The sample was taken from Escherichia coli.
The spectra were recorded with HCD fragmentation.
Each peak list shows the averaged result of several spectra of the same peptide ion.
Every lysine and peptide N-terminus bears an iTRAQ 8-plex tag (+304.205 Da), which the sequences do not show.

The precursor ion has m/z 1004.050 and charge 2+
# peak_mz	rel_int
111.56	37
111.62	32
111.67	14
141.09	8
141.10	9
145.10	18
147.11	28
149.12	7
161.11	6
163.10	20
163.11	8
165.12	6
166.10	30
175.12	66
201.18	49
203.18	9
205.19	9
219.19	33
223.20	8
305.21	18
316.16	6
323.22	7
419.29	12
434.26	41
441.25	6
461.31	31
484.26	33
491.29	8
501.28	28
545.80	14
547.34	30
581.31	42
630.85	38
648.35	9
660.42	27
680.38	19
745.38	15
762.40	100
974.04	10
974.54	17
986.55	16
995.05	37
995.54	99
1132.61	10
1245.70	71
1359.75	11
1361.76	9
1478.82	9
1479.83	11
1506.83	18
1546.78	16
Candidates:
1) RGEDISAGAVVFPAGTR [99%]
Molecular formula: C80[13C]7H143N26[15N]O27
Calculated monoisotopic mass: 2006.0852 Da
Intensity explained: 59%
Protein's organism: Escherichia coli
Order taken from the database: E3-D4, S6-A7, P13-T16
Fragment ions: 175.12 y1+; 501.28 y5+; 648.35 y6+; 974.54 y10+; 1132.61 y12+; 1245.70 y13+; 745.38 y15++; 1546.78 y16+; 461.31 b1+; 762.40 b4+; 545.80 b8++; 581.31 b9++; 630.85 b10++; 1359.75 b11+; 680.38 b11++; 1506.83 b12+; 316.16 y3-NH3+; 484.26 y5-NH3+; 1478.82 a12+; 995.05 precursor-H2O++; 995.54 precursor-NH3++; 305.21 intact tag; 1479.83 a12+ M+1